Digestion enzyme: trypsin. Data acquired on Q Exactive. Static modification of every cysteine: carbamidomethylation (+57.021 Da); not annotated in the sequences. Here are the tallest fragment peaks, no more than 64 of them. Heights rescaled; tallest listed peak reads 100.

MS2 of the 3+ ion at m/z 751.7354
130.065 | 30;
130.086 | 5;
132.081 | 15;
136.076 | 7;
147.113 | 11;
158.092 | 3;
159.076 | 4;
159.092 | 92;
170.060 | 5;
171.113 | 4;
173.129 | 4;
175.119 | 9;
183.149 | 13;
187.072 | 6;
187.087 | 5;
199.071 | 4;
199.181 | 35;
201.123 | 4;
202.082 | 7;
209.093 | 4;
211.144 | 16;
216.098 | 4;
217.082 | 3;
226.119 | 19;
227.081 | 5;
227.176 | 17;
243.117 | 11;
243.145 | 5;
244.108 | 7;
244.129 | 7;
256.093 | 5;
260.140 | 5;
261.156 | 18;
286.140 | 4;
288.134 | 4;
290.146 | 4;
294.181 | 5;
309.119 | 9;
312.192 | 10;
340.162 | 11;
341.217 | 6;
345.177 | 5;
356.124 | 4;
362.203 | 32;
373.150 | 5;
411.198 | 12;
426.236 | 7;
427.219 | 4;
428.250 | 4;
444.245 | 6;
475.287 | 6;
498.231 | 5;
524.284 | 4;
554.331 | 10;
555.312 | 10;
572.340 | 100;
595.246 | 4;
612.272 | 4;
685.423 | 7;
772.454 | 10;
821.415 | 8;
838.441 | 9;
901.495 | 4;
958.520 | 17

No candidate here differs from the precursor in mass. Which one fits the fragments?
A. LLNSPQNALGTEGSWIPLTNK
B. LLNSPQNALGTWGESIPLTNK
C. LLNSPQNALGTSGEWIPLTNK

Select B (LLNSPQNALGTWGESIPLTNK). How many b and y ions does each candidate match? 11 for A, 13 for B and 10 for C.

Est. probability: 99%
Annotated peaks: 147.113 y1 +K, 261.156 y2 +N, 362.203 y3 +T, 475.287 y4 +L, 572.340 y5 +P, 685.423 y6 +I, 772.454 y7 +S, 901.495 y8 +E, 958.520 y9 +G, 227.176 b2 +LL, 341.217 b3 +N, 428.250 b4 +S, 838.441 b8, 130.086 y1-NH3, 243.145 y2-H2O, 244.129 y2-NH3, 345.177 y3-NH3, 554.331 y5-H2O, 555.312 y5-NH3, 821.415 b8-NH3, 199.181 a2, 159.076 GT internal, 171.113 LG internal, 173.129 SI-CO internal, 183.149 IP-CO internal, 187.072 GE internal, 199.071 ES-H2O internal, 201.123 SI internal, 202.082 NS internal, 211.144 IP internal, 216.098 TN internal, 217.082 ES internal, 226.119 PQ internal, 244.108 WG internal, 260.140 TW-CO internal, 288.134 TW internal, 294.181 PLT-H2O internal, 312.192 PLT internal, 340.162 PQN internal, 373.150 WGE internal, 411.198 PQNA internal, 426.236 PLTN internal, 427.219 ESIP internal, 524.284 PQNAL internal, 159.092 immonium W